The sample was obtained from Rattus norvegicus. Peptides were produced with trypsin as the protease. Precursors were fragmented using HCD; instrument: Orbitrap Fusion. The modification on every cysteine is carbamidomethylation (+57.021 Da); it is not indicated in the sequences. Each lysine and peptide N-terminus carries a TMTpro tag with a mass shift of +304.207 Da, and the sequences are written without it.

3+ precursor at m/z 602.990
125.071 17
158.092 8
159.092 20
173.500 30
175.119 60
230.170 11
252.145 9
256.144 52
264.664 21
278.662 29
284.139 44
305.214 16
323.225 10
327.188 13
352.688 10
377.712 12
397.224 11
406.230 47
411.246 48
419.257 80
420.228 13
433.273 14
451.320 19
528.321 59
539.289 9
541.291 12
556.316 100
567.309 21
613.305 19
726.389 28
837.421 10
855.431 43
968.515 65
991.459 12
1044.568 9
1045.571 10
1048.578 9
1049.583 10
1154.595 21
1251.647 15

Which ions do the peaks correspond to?
y1-NH3 (158.092); immonium W (159.092); y1 (175.119); internal PW-CO (256.144); b2++ (278.662); internal PW (284.139); whole tag (305.214); b3++ (327.188); internal PWL (397.224); y3 (411.246); b1 (419.257); b4++ (420.228); a2 (528.321); b2-NH3 (539.289); b6++ (541.291); b2 (556.316); y5 (613.305); y6 (726.389); y7-H2O (837.421); y7 (855.431); y8 (968.515); y9 (1154.595); y10 (1251.647)

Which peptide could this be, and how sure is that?
NHPWLELSDVHR
Confidence: very high, 99%

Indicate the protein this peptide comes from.
DNA polymerase delta interacting protein 2 (Poldip2, A0A8I6A984), residues 253 to 264.

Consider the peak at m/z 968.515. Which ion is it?
The peak at m/z 968.515 is y8: the last 8 residues (LELSDVHR), charge 1+.

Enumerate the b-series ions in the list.
b1, b2, b3, b4 and b6.

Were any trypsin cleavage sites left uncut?
It has none.